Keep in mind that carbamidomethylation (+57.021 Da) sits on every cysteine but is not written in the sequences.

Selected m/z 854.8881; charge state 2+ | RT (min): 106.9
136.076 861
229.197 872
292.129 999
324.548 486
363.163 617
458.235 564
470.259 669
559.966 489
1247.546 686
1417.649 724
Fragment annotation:
mz,ion
136.076,immonium Y
292.129,b2
363.163,b3
458.235,y4
1247.546,y10
1417.649,y12
Peptide: YQAVVDEWMEPADR, 0.90
Elemental formula: C75H109N19O25S
Calculated monoisotopic mass: 1707.7563 Da
Mass error: +3.1 ppm
Bond coverage: 4 of 13
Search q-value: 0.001
Protein match: DIOX_N domain-containing protein (lin-40, O61907)
Organism: Caenorhabditis elegans
Measured neutral mass: 1707.762 Da

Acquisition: The sample derives from Caenorhabditis elegans. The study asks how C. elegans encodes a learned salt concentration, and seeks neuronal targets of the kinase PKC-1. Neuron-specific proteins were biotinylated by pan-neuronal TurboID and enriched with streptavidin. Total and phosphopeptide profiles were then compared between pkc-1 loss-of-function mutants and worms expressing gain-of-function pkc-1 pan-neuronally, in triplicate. Sample conditions: material: whole animals, neuronal proteins labelled by TurboID; genotype: pan-neuronal pkc-1(A160E) gain of function; pan-neuronal TurboID; time: young adult; extract: streptavidin-enriched proteins, total peptides. enzyme=trypsin. Setup: Q Exactive HF, HCD.